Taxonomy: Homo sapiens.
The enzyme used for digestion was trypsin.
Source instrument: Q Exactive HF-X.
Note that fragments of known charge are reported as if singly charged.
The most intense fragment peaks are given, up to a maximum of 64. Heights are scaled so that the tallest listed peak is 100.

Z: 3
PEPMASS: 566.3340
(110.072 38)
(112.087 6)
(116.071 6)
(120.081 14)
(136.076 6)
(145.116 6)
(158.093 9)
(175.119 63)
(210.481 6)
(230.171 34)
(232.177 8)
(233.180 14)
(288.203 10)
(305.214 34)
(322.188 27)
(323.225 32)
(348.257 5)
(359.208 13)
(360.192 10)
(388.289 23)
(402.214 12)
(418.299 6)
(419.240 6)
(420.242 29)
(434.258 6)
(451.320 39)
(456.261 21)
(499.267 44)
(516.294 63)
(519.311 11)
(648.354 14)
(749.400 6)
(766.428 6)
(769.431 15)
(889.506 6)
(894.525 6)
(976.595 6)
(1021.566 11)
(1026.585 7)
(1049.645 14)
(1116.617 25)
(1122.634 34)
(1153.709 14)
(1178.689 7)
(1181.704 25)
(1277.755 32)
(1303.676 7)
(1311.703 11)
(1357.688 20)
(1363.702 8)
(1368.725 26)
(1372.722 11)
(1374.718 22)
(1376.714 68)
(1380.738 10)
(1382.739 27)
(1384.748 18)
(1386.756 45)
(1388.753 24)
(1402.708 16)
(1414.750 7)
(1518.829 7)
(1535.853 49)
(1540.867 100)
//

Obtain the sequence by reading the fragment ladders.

Taking the precursor at m/z 566.3340 with its charge of 3+, we get a neutral mass of 1695.980 Da.

In the y series, reading runs from the C-terminus and begins at water plus a proton (19.018):
y1 175.119: +156.101 = R
y2 322.188: +147.069 = F
y3 419.240: +97.052 = P
y4 516.294: +97.054 = P
y6 1049.645: +533.351 = a gap that fits K(+304.21) + T (order open)
y7 1178.689: +129.044 = E
y8 1277.755: +99.066 = V
From the last y ion to the intact peptide (MH+): 419.23 = D with the terminal +304.21

b series, N-terminal end first, starting from the mass of a proton (1.007):
b1 420.242: +419.235 = D with the terminal +304.21
b2 519.311: +99.069 = V
b3 648.354: +129.043 = E
b4 749.400: +101.046 = T
b5 1181.704: +432.304 = K(+304.21)

Record: peptide (+304.21)-DVETK(+304.21)PPFR, matched; mass 1695.981 Da, calculated.

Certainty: near certain, 99%
Interpreted peaks: [(112.087, "Imm-R-NH3"), (120.081, "Imm-F"), (158.093, "y1-NH3+"), (175.119, "y1+"), (305.214, "cleaved tag"), (322.188, "y2+"), (402.214, "y3-NH3+"), (419.240, "y3+"), (420.242, "b1+"), (499.267, "y4-NH3+"), (516.294, "y4+"), (519.311, "b2+"), (648.354, "b3+"), (749.400, "b4+"), (1049.645, "y6+"), (1153.709, "a5+"), (1178.689, "y7+"), (1181.704, "b5+"), (1277.755, "y8+")]